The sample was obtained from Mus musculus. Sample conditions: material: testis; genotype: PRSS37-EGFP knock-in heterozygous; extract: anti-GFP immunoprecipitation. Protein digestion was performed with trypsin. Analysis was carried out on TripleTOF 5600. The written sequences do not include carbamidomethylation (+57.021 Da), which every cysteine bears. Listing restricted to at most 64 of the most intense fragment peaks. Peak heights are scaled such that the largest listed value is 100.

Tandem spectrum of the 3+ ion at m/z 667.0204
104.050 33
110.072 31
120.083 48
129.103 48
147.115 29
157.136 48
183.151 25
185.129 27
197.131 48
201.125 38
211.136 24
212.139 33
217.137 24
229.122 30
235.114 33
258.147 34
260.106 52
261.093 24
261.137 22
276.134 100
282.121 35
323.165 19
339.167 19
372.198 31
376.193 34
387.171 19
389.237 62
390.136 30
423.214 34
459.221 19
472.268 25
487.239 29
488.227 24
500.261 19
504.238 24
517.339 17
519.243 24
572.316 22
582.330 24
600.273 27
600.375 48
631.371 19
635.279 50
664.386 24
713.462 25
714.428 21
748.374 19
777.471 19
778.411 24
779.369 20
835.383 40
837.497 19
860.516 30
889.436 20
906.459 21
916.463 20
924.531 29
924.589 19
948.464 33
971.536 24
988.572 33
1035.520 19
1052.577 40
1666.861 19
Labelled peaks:
389.237	y3
600.375	y5-CH4SO
157.136	a2
129.103	y1-H2O
120.083	imm(F)
1052.577	y8
258.147	y2-H2O
147.115	y1
924.531	y7
185.129	b2
713.462	y6-CH4SO
778.411	y12^2
1666.861	y13-NH3
517.339	y4
Top candidate: ALMQLDFQQFLM(+15.99)KLEK (very likely)
Modified residues: oxidation on M12
Chemical formula: C91H147N21O25S2
Calculated monoisotopic mass: 1998.0318 Da
Precursor mass error: +3.8 ppm
Explained intensity: 26%
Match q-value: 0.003
Protein match: Syndetin (Vps50, Q8CI71)
Organism: Mus musculus
Precursor neutral mass: 1998.039 Da